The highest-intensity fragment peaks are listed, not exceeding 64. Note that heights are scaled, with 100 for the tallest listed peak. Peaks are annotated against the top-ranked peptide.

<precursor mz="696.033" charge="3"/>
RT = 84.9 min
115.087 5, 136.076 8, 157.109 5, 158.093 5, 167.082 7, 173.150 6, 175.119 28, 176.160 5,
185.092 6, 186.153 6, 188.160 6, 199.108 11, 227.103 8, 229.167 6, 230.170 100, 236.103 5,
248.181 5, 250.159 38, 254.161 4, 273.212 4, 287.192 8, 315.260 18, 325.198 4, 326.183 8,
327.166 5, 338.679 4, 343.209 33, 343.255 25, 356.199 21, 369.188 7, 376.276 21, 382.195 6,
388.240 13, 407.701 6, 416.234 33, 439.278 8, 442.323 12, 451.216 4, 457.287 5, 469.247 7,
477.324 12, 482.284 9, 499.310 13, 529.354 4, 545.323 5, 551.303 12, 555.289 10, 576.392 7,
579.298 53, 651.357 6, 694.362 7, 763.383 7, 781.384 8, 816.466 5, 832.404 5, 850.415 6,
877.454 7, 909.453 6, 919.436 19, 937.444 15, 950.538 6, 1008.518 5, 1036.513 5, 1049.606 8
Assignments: y1 = 175.119 | y3 = 343.209 | y4 = 499.310 | y4++ = 250.159 | y6++ = 356.199 | y8++ = 469.247 | b1 = 287.192 | b2 = 416.234 | b3 = 579.298 | b5 = 763.383 | b6 = 850.415 | b7 = 937.444 | b8 = 1036.513 | y1-H2O = 157.109 | y1-NH3 = 158.093 | y3-H2O = 325.198 | y3-NH3 = 326.183 | y4-NH3 = 482.284 | y6-NH3 = 694.362 | b6-H2O = 832.404 | b7-H2O = 919.436 | a2 = 388.240 | a3 = 551.303 | a7 = 909.453 | a8 = 1008.518 | internal-PS-H2O = 167.082 | internal-PS = 185.092 | internal-PE-CO = 199.108 | internal-PE = 227.103 | internal-RP = 254.161 | internal-PDR = 369.188 | imm(Y) = 136.076 | tag ion = 230.170
Putative peptide: (tmt)-GEYPSSSVLPEPDRPAR
Estimated probability: 99%
Formula: C88[13C]4H145N24[15N]O30
Matched intensity: 68%
Measured neutral mass: 2085.077 Da
Order taken from the database: P4-S5, P10-E11, P12-D13, P15-A16
Apparently also in the isolation window: (tmt)-IVSGTEVTK(tmt)/2 at m/z 696.43, with y1 = 376.276 | b2 = 442.323 | y2 = 477.324 | b3 = 529.354 | y3 = 576.392 | b6 = 816.466 | y7 = 950.538 | y8 = 1049.606

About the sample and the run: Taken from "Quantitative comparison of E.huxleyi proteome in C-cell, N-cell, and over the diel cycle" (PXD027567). The biological material was derived from Emiliania huxleyi. Cells sonicated in SDS buffer, FASP/on-filter tryptic digest, TMT labelling, C18 desalting; nanoLC (EASY-nLC 1000, C18, 4 h gradient) on Q Exactive HF. Digestion protease: trypsin. The fragmentation method was HCD, and the measurements were made on Q Exactive HF.